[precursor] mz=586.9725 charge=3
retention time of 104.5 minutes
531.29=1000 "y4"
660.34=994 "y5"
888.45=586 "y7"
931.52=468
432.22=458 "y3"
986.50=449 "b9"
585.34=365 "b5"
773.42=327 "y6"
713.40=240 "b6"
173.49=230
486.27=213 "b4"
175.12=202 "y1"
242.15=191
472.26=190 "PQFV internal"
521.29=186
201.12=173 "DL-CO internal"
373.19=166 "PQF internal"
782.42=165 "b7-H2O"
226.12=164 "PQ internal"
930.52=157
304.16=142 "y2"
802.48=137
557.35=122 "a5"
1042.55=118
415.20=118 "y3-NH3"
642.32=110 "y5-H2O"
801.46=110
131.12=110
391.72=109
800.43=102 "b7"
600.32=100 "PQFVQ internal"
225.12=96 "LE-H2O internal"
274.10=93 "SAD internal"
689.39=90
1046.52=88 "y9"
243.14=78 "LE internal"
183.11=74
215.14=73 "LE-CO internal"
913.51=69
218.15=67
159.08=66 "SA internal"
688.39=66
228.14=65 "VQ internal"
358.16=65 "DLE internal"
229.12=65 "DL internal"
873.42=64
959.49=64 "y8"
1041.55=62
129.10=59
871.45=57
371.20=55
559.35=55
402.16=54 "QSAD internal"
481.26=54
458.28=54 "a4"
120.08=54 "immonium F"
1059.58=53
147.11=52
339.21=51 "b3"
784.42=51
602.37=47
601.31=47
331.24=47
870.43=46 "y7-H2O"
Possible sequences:
1. LPQFVQSADLEVQER (very strong)
Formula: C77H123N21O26 | Mass error: +0.5 ppm | Explained intensity: 72% | Backbone bonds with an ion: 12 of 14 | Order not shown by the fragments: L1-Q3

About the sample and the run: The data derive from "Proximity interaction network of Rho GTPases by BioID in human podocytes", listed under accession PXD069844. Sampled organism(s): Homo sapiens. Sample details: material: immortalized podocytes, streptavidin pulldown; treatment: BioID bait Cdc42; genotype: wild type. Protease: trypsin. Data acquired on Orbitrap Fusion.